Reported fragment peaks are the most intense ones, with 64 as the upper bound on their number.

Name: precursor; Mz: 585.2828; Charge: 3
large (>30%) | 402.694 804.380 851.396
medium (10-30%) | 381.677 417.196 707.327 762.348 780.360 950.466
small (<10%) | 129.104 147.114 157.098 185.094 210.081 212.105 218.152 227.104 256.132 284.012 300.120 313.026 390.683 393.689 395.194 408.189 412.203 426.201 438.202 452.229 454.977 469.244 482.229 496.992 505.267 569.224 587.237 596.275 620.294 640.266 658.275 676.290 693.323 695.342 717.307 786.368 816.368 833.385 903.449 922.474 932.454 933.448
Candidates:
  SPAPEPNSAVPSDGTEAK (0.99)
Modified residues: none | Monoisotopic mass: 1752.8166 Da | Intensity explained: 83% | Bonds covered: 12 of 17 | Protein: B-cell CLL/lymphoma 7 protein family member A (BCL7A, Q4VC05) | Location: 114-131 | Organism: Homo sapiens
Interpreted peaks:
129.10 y1-H2O
147.11 y1
157.10 a2
185.09 b2
212.11 internal-PN
218.15 y2
227.10 internal-PE
256.13 b3
300.12 internal-PSD
393.69 y8-H2O++
395.19 internal-PAPE
402.69 y8++
438.20 internal-PEPN
452.23 y9++
469.24 internal-PNSAV
482.23 b5
505.27 y5
587.24 internal-PSDGTE
596.28 internal-PEPNSA
620.29 y6
693.32 b7
707.33 y7
762.35 b8-H2O
780.36 b8
786.37 y8-H2O
804.38 y8
833.39 b9-H2O
851.40 b9
903.45 y9
922.47 a10
932.45 b10-H2O
933.45 b10-NH3
950.47 b10

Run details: Source species: Homo sapiens. The method of fragmentation was HCD.